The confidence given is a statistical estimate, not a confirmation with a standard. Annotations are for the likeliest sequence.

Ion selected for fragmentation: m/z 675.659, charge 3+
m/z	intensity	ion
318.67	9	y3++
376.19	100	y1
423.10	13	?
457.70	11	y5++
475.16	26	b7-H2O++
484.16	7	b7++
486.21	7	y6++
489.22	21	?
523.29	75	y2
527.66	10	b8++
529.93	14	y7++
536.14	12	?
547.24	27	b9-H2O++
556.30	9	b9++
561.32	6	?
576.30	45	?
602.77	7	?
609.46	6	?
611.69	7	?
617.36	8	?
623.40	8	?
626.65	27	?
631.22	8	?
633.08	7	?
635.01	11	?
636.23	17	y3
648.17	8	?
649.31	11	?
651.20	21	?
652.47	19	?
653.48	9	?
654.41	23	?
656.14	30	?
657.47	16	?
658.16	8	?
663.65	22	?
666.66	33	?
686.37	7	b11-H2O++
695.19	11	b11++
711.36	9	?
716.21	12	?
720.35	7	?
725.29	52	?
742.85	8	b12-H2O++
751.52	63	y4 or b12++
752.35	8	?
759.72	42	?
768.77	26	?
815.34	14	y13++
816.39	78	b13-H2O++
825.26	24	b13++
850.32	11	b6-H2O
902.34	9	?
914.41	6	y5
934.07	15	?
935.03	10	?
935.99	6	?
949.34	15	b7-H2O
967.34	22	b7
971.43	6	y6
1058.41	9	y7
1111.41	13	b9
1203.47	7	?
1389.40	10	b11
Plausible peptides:
* [TMT6plex]-S[Phospho]PDSATVSGYDIM[Oxidation]K[TMT6plex] (50%)
* [TMT6plex]-SPDS[Phospho]ATVSGYDIM[Oxidation]K[TMT6plex] (45%)
Observed mass: 2023.955 Da

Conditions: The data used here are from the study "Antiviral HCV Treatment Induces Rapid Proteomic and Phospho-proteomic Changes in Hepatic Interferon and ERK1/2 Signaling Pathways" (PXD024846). Material from Homo sapiens was analysed. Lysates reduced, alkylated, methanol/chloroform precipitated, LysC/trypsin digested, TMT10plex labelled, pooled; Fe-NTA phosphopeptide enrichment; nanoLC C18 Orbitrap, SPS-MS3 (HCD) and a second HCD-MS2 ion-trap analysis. Conditions of this sample: material: liver biopsy; clinical group: chronic hepatitis C virus infection; treatment: before and after direct-acting antiviral therapy mixed in TMT plex. Data were collected on Orbitrap Fusion. Expect fragment mass errors of up to 0.5 m/z.